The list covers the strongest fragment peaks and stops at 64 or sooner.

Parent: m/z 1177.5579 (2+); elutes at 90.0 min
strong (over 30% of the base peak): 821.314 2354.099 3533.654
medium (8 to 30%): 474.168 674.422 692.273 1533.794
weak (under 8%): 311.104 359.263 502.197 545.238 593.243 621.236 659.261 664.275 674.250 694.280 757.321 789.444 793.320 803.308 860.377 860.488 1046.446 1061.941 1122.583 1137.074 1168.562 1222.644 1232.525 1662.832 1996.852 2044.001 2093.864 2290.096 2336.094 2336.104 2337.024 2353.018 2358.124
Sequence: M[Oxidation]YYFAEPQSVDFADPAFLVK
ID confidence: 99%
Theoretical neutral mass: 2353.0977 Da; Precursor mass error: +1.5 ppm; Share of listed intensity explained: 75%; Backbone bonds with an ion: 10 of 19; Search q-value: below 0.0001; Observed mass: 2353.101 Da; Stretches of unproven order: M1-Y2, P7-V10, D11-F12, P15-F17, L18-K20
Peak labels: precursor = 2354.10; b6 = 821.31; y6 = 674.42; b3 = 474.17; y14 = 1533.79; b5 = 692.27; b4 = 621.24; y18 = 2044.00; y10 = 1122.58; a6 = 793.32; b6-CH4SO = 757.32; y7 = 789.44; y8 = 860.49; a4 = 593.24; a5 = 664.28; b10 = 1232.53; y3 = 359.26; int(YYFA) = 545.24; y15 = 1662.83; b6-H2O = 803.31; b2 = 311.10

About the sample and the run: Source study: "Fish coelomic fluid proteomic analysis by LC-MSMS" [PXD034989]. Enzyme used for proteolysis: trypsin. The instrument was timsTOF Pro.